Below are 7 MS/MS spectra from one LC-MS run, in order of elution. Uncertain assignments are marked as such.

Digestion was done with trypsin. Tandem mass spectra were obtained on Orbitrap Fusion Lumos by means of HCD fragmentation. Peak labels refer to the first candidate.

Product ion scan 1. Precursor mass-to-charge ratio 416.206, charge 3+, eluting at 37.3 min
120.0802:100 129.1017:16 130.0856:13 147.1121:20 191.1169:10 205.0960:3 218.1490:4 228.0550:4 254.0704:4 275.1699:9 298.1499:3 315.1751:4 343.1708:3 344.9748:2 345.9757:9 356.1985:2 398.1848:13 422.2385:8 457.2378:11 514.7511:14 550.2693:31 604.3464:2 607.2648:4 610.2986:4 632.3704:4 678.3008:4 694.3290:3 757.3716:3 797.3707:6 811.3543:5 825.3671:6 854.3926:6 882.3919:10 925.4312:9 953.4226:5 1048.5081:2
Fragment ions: immonium F 120.0802 | y10++ 550.2693 | y1+ 147.1121 | y1-H2O+ 129.1017 | y9++ 514.7511 | y1-NH3+ 130.0856 | y8++ 457.2378 | a2+ 191.1169 | y3+ 275.1699 | y4+ 422.2385 | a7+ 797.3707 | b7+ 825.3671 | y2+ 218.1490 | y6+ 610.2986 | b6+ 694.3290 | y7+ 757.3716 | internal ADR 343.1708 | internal FG 205.0960
Possible identities:
* FADRFGMFGAK, high, 99%
Monoisotopic mass: 1245.5965 Da
Intensity explained: 74%

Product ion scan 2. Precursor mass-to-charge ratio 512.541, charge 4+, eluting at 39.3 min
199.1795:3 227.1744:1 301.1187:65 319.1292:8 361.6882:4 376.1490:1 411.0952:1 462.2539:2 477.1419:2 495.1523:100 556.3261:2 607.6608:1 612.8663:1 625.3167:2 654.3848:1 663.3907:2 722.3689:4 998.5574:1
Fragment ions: y6+ 722.3689 | y6++ 361.6882 | a2+ 199.1795 | y5+ 625.3167 | b12++ 663.3907 | b10++ 556.3261 | y4+ 462.2539 | b2+ 227.1744 | b11++ 612.8663 | b12-H2O++ 654.3848 | y16+++ 607.6608
Possible identities:
* ILTGDKVRVELTPYDLSK, fairly high, 90%
Monoisotopic mass: 2046.1361 Da
Intensity explained: 11%

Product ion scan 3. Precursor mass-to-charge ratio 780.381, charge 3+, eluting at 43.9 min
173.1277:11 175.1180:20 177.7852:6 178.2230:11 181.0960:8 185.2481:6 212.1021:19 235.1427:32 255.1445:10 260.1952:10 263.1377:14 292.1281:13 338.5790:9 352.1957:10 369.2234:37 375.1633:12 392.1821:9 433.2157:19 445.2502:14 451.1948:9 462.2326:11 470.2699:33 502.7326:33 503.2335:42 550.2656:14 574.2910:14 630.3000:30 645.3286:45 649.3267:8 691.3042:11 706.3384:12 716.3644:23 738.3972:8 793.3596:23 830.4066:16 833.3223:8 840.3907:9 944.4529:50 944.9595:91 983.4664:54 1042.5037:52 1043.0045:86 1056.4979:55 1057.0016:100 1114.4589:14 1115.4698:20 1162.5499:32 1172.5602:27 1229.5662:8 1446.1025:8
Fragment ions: y9+ 944.4529 | y6+ 645.3286 | a2+ 235.1427 | y11+ 1172.5602 | y7+ 716.3644 | y1+ 175.1180 | y8+ 830.4066 | y4+ 445.2502 | b2+ 263.1377 | y5+ 574.2910 | b6+ 706.3384 | internal VYQA 462.2326 | b3+ 392.1821
Possible identities:
* YVESQVYQAVVENNAAEQAAR, high, 99%
Monoisotopic mass: 2338.1190 Da
Intensity explained: 24%

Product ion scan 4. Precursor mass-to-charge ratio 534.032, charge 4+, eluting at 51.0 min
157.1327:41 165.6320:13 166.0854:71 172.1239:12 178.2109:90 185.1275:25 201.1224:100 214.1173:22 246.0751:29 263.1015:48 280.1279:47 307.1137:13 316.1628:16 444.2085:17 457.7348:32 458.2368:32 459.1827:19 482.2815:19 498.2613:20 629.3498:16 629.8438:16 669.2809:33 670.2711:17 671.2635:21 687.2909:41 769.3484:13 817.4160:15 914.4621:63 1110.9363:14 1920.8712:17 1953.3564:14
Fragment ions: y8+ 914.4621 | a2+ 157.1327 | y8++ iso1 458.2368 | y8++ 457.7348 | b2+ 185.1275 | y4+ 482.2815 | y5+ 629.3498 | y7+ 817.4160
Possible identities:
* ALFPNPDHTLLPGMFVHAR, fairly high, 90%
Monoisotopic mass: 2132.0989 Da
Intensity explained: 26%

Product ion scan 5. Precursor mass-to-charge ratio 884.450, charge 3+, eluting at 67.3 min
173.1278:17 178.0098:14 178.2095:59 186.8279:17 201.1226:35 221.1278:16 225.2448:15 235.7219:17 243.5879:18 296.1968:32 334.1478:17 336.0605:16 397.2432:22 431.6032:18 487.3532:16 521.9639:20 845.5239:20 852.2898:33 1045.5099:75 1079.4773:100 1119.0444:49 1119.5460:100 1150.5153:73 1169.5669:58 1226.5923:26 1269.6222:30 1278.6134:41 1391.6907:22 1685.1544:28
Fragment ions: y19++ iso1 1119.5460 | y8+ 1079.4773 | y18++ 1045.5099 | y9+ 1150.5153 | y20++ 1169.5669 | y19++ 1119.0444 | y10+ 1278.6134 | b2+ 201.1226 | b3-H2O+ 296.1968 | y22++ 1269.6222 | b4-H2O+ 397.2432 | y11+ 1391.6907 | a2+ 173.1278
Possible identities:
* ISITFGGINLEDIKAPEC[Carbamidomethyl]FEIER, fairly high, 90%
Monoisotopic mass: 2650.3313 Da
Intensity explained: 65%

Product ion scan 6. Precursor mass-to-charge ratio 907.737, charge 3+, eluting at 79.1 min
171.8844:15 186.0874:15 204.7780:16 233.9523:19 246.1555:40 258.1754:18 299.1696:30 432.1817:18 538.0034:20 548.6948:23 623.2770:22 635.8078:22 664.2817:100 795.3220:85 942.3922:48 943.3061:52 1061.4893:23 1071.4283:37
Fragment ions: y7+ 795.3220 | y8+ 942.3922 | y2+ 246.1555 | y9+ 1071.4283 | b3+ 299.1696 | b9+ 1061.4893 | y5+ 623.2770 | b2+ 186.0874
Possible identities:
* GQLLNDEQYFEALEEFGDDFDAR, fairly high, 90%
Monoisotopic mass: 2720.1878 Da
Intensity explained: 50%

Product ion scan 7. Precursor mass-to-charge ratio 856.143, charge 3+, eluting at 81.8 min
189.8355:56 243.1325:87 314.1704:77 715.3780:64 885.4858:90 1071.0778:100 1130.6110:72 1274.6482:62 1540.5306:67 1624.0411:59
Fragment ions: y17++ 885.4858 | b2+ 243.1325 | b3+ 314.1704 | y11+ 1130.6110 | y14++ 715.3780
Possible identities:
* IEALELQNLLEVAEATAIAAEARK, low, 60%
* something unlisted, low, 40%